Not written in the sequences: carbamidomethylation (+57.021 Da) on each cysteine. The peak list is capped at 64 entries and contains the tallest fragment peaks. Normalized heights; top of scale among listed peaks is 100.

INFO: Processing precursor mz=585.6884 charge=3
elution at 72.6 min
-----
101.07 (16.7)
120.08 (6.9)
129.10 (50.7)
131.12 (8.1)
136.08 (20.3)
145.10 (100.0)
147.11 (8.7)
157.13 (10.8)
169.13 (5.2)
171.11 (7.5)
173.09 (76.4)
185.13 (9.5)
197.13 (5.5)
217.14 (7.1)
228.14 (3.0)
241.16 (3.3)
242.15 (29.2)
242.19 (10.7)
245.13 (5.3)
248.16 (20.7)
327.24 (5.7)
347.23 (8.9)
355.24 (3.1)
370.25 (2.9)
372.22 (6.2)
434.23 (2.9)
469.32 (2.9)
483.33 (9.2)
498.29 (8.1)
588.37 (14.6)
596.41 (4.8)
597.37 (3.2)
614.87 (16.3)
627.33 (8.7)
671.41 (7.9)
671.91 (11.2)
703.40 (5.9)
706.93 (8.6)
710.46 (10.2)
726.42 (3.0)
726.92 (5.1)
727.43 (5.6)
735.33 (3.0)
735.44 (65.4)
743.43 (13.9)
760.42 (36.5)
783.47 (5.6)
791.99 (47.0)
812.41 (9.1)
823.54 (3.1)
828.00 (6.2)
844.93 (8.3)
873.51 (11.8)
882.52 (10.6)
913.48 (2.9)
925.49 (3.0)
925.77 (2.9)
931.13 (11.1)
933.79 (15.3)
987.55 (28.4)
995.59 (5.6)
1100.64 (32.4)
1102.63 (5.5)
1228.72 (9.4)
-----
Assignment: TAIGALKLNIGDLQVTK
Chance of being right: 99%
PTMs: none
Theoretical neutral mass: 1754.0302 Da
Precursor mass error: +7.5 ppm
Protein: 26S proteasome non-ATPase regulatory subunit 13 (PSMD13, Q9UNM6)
Position in protein: 116-132
Species: Homo sapiens
Order not fixed by the main ion series: T1-A2, L13-Q14
What each peak is:
-----
101.07 (16.7) = immonium Q
120.08 (6.9) = ?
129.10 (50.7) = y(1)-H2O
131.12 (8.1) = ?
136.08 (20.3) = ?
145.10 (100.0) = a(2)
147.11 (8.7) = y(1)
157.13 (10.8) = AI-CO internal
169.13 (5.2) = ?
171.11 (7.5) = IG internal
173.09 (76.4) = b(2)
185.13 (9.5) = AI internal
197.13 (5.5) = ?
217.14 (7.1) = ?
228.14 (3.0) = LN internal
241.16 (3.3) = ?
242.15 (29.2) = LQ internal
242.19 (10.7) = LK internal
245.13 (5.3) = ?
248.16 (20.7) = y(2)
327.24 (5.7) = ?
347.23 (8.9) = y(3)
355.24 (3.1) = IGAL internal
370.25 (2.9) = GALK internal
372.22 (6.2) = ?
434.23 (2.9) = ?
469.32 (2.9) = ?
483.33 (9.2) = ?
498.29 (8.1) = ?
588.37 (14.6) = y(5)
596.41 (4.8) = ?
597.37 (3.2) = ?
614.87 (16.3) = y(11)^2
627.33 (8.7) = ?
671.41 (7.9) = y(12)^2
671.91 (11.2) = y(12)^2 M+1
703.40 (5.9) = y(6)
706.93 (8.6) = y(13)^2
710.46 (10.2) = ?
726.42 (3.0) = ?
726.92 (5.1) = y(14)-NH3^2
727.43 (5.6) = ?
735.33 (3.0) = ?
735.44 (65.4) = y(14)^2
743.43 (13.9) = ?
760.42 (36.5) = y(7)
783.47 (5.6) = y(15)-NH3^2
791.99 (47.0) = y(15)^2
812.41 (9.1) = ?
823.54 (3.1) = ?
828.00 (6.2) = ?
844.93 (8.3) = ?
873.51 (11.8) = y(8)
882.52 (10.6) = ?
913.48 (2.9) = ?
925.49 (3.0) = ?
925.77 (2.9) = ?
931.13 (11.1) = ?
933.79 (15.3) = ?
987.55 (28.4) = y(9)
995.59 (5.6) = ?
1100.64 (32.4) = y(10)
1102.63 (5.5) = ?
1228.72 (9.4) = y(11)
-----

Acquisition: This one is from Homo sapiens. Experimental condition: extract: whole proteome; method: triplex SILAC (light/medium/heavy), basic reversed-phase fractionation, Q Exactive; silac mix: light DMSO, medium lenalidomide 1 uM, heavy lenalidomide 10 uM; fraction: 23. The digest was prepared with trypsin. The method of fragmentation was HCD.